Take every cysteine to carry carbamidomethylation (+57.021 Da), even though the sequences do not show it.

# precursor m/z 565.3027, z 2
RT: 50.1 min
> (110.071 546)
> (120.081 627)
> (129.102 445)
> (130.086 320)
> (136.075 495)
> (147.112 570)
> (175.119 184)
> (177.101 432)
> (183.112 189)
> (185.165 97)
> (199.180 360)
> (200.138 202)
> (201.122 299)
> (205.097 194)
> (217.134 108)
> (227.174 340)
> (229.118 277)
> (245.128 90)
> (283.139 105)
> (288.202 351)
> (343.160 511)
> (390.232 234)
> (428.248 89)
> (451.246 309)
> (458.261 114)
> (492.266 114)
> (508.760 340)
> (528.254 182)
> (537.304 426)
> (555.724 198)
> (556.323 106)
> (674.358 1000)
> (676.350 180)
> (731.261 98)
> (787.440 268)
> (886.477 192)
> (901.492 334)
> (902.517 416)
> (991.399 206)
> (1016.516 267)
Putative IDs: {"LDNIHFSGVK": 0.99}
Elemental formula: C51H80N14O15
Calculated mass: 1128.5928 Da
Error: -1.7 ppm
Bond coverage: 7 of 9
From protein: Interleukin-1 receptor type 1 (IL1R1, P14778)
Residues: 169-178
Organism: Homo sapiens
Measured neutral mass: 1128.591 Da
Order not shown by the fragments: S7-V9
Identified fragments: 110.07 imm H, 120.08 imm F, 129.10 y1-18, 130.09 y1-17, 147.11 y1, 201.12 a2, 229.12 b2, 343.16 b3, 390.23 y4, 451.25 y8^2, 508.76 y9^2, 537.30 y5, 674.36 y6, 787.44 y7, 901.49 y8, 1016.52 y9

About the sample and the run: Biological source: Homo sapiens. Dissociation method: HCD.